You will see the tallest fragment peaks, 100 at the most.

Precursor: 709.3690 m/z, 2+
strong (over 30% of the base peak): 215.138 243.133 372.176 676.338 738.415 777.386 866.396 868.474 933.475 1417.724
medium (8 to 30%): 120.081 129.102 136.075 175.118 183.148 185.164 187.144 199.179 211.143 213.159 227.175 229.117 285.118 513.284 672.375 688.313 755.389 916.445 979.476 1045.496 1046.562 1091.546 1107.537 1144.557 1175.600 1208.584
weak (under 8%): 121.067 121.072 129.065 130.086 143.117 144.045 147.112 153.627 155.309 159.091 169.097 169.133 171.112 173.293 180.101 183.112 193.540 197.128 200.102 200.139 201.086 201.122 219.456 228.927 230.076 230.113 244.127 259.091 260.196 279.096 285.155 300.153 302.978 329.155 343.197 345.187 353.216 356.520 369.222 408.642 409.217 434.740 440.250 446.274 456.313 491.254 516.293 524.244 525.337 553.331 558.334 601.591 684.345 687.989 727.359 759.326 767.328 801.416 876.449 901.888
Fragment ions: 175.118 y1 +R | 676.338 y5 | 777.386 y6 +T | 876.449 y7 +V | 933.475 y8 +G | 1046.562 y9 +I | 1175.600 y10 +E | 243.133 b2 +LE | 372.176 b3 +E | 916.445 y8-NH3 | 215.138 a2 | 1417.724 precursor | 300.153 int(EIG) | 120.081 imm F
Best candidate: LEEIGVTPEQFR
Estimated probability: 99%
Modifications: none | Precursor error: -1.0 ppm | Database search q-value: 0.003

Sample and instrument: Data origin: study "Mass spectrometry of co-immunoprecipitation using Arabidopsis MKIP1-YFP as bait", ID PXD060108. Sample source (organism): Arabidopsis thaliana. Co-immunoprecipitation with anti-YFP beads coupled to shotgun proteomics was used to identify proteins bound to the plastid protein MKIP1 in Arabidopsis lines expressing MKIP1-YFP, with untransformed wild-type (Col-0) plants as controls. Three independent experiments with multiple replicate plants were analysed separately. The sample: strain: Col-0; extract: anti-YFP co-immunoprecipitate. Digest: trypsin. The instrument used was Q Exactive. Charge deconvolution was applied to those fragments whose charge was readable.